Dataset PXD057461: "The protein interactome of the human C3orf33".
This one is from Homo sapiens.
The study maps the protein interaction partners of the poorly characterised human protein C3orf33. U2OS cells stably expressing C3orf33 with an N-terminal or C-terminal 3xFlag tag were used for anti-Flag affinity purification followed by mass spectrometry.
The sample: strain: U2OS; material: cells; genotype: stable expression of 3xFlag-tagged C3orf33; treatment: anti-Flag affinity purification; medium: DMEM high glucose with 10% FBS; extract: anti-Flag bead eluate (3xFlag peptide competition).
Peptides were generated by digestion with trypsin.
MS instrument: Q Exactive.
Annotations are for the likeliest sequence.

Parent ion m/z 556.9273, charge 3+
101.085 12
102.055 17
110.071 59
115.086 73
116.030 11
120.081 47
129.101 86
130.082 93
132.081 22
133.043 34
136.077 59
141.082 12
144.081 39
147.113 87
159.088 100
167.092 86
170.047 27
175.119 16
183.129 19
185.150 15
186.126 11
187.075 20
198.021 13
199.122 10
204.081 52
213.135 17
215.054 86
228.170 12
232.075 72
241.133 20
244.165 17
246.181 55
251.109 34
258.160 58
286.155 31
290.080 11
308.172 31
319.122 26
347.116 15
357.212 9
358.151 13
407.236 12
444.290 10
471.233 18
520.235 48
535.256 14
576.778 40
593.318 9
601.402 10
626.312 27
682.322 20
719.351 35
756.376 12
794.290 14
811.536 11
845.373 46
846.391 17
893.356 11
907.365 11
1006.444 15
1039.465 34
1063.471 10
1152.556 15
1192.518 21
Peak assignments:
- y1 +K, 147.113
- y2 +V, 246.181
- y4 +C(cam)E, 535.256
- y5 +F, 682.322
- y7 +H(cam)Y, 1039.465
- y7^2, 520.235
- y8 +L, 1152.556
- y8^2, 576.778
- y9^2 +V, 626.312
- y10^2 +W, 719.351
- b2 +AC(cam), 232.075
- y1-H2O, 129.101
- y2-H2O, 228.170
- y3-H2O, 357.212
- a2, 204.081
- int LH(cam)Y, 471.233
- int WVLH(cam), 593.318
- imm(E), 102.055
- imm(H), 110.071
- imm(F), 120.081
- imm(C(cam)), 133.043
- imm(Y), 136.077
Possible sequences:
#1 AC(cam)WVLH(cam)YFC(cam)EVK (75%)
#2 anything else (25%)
Precursor neutral mass: 1667.760 Da